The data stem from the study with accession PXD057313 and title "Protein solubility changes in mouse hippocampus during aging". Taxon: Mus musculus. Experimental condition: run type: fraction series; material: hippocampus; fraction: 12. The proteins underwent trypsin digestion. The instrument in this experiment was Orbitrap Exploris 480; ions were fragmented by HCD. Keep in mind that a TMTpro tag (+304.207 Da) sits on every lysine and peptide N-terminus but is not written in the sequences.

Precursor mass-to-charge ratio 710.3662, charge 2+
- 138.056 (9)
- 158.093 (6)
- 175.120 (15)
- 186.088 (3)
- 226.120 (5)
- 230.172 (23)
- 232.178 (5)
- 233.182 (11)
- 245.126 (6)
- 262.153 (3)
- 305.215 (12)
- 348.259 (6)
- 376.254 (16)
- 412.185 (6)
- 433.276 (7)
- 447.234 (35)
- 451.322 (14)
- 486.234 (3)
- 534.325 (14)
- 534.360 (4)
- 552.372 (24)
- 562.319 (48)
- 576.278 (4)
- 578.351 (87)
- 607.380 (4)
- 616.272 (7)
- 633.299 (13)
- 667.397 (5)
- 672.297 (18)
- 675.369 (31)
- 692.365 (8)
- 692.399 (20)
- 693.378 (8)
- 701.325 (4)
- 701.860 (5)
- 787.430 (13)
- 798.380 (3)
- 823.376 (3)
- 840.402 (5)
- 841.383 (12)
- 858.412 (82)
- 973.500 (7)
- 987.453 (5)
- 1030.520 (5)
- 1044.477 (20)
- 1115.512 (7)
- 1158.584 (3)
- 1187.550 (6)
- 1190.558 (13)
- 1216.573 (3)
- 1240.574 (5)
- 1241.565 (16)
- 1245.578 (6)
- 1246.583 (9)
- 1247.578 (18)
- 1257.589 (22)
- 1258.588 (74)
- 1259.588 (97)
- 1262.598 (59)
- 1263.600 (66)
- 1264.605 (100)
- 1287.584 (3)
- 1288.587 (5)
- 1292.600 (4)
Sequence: AGEPQGEGQSR
Match confidence: high
Not ruled out: none found
Modified residues: only the fixed ones | Molecular formula: C51[13C]7H95N17[15N]2O22 | Calculated mass: 1418.7075 Da | Mass error: +7.3 ppm | Intensity explained: 30% | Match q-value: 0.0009 | Protein: Proline-rich transmembrane protein 3 (Prrt3, Q6PE13) | Residues: 945-955 | Precursor neutral mass: 1418.718 Da
Annotated peaks: 158.093 (y1-NH3); 175.120 (y1); 245.126 (y2-NH3); 262.153 (y2); 305.215 (tag ion); 348.259 (a1); 376.254 (b1); 412.185 (int. GEPQ); 433.276 (b2); 447.234 (y4); 534.325 (a3); 562.319 (b3); 576.278 (y5); 616.272 (y6-NH3); 633.299 (y6); 787.430 (b5); 840.402 (y8-H2O); 841.383 (y8-NH3); 858.412 (y8); 973.500 (b7); 987.453 (y9); 1030.520 (b8); 1044.477 (y10); 1158.584 (b9)